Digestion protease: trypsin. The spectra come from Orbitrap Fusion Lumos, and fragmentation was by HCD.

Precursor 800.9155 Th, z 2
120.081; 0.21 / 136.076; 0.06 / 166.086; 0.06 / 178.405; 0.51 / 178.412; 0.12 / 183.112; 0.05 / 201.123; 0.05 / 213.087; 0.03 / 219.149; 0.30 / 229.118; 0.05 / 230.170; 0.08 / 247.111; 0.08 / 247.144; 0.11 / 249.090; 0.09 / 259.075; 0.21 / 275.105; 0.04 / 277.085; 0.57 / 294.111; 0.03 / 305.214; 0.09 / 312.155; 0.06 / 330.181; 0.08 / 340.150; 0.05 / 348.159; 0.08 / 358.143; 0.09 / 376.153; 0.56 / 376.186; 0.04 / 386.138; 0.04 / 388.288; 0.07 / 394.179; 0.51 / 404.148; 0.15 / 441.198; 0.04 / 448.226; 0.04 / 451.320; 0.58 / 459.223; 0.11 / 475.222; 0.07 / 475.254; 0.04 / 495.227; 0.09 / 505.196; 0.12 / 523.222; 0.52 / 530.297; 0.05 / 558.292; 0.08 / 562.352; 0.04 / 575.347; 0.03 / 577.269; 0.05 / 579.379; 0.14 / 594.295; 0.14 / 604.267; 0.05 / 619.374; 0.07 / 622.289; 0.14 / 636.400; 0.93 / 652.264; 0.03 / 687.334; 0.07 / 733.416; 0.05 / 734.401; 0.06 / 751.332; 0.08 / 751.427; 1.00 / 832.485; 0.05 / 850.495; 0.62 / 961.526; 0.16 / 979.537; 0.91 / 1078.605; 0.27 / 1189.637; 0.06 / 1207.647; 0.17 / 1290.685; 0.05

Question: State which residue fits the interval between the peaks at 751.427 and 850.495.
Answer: They sit 99.068 apart, and that matches valine (V) (residue mass 99.068).

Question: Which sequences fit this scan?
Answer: FVM[Oxidation]EVEVDGQK[TMTpro]
Estimated probability: 99%

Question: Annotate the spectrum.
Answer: 120.081 -> immonium F, 201.123 -> int(EV-CO), 219.149 -> a2, 229.118 -> int(EV), 247.111 -> int(VM[Oxidation]), 247.144 -> b2, 249.090 -> int(M[Oxidation]E-CO), 259.075 -> int(M[Oxidation]E-H2O), 277.085 -> int(M[Oxidation]E), 305.214 -> whole tag, 330.181 -> b3-CH4SO, 358.143 -> int(VM[Oxidation]E-H2O), 376.153 -> int(VM[Oxidation]E), 394.179 -> b3, 451.320 -> y1, 459.223 -> b4-CH4SO, 475.222 -> int(VM[Oxidation]EV), 495.227 -> a4, 505.196 -> int(M[Oxidation]EVE), 523.222 -> b4, 558.292 -> b5-CH4SO, 562.352 -> y2-NH3, 579.379 -> y2, 594.295 -> a5, 619.374 -> y3-NH3, 622.289 -> b5, 636.400 -> y3, 687.334 -> b6-CH4SO, 733.416 -> y4-H2O, 734.401 -> y4-NH3, 751.332 -> b6, 751.427 -> y4, 832.485 -> y5-H2O, 850.495 -> y5, 961.526 -> y6-H2O, 979.537 -> y6, 1078.605 -> y7, 1189.637 -> y8-H2O, 1207.647 -> y8, 1290.685 -> y9-CH4SO